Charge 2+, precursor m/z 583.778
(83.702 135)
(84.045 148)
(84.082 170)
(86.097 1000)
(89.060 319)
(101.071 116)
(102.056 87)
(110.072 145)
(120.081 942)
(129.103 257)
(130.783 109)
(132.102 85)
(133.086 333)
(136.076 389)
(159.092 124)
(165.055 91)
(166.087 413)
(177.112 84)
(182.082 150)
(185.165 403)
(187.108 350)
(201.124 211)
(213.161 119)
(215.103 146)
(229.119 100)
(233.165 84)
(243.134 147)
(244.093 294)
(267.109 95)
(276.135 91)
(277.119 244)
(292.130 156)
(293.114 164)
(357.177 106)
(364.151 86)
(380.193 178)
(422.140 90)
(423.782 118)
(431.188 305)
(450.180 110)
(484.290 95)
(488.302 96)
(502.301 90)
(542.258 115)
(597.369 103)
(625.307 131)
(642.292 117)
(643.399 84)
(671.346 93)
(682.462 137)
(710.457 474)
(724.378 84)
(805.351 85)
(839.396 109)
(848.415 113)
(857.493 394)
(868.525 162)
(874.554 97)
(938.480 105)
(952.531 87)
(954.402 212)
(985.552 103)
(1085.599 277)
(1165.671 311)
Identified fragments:
imm. L/I: 86.10
imm. F: 120.08
y1: 166.09
b2: 244.09
y2-17: 277.12
imm. E-18: 84.05
imm. Q: 101.07
b6: 542.26
b3: 357.18
y2-18: 276.14
imm. E: 102.06
y3-17: 364.15
Interpretation: NEIGAGPFSQF
Confidence in the match: fairly high
Formula: C53H75N13O17; Theoretical neutral mass: 1165.5404 Da; Intensity explained: 29%; Organism: Homo sapiens; Neutral mass: 1165.541 Da

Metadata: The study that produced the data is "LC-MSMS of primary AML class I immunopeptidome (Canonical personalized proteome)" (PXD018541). Organism of origin: Homo sapiens. The sample: material: xenograft tumor from NSG mouse; clinical group: acute myeloid leukemia; extract: MHC class I peptides. The peptides were not produced by a protease digestion step. Data acquired on Q Exactive HF.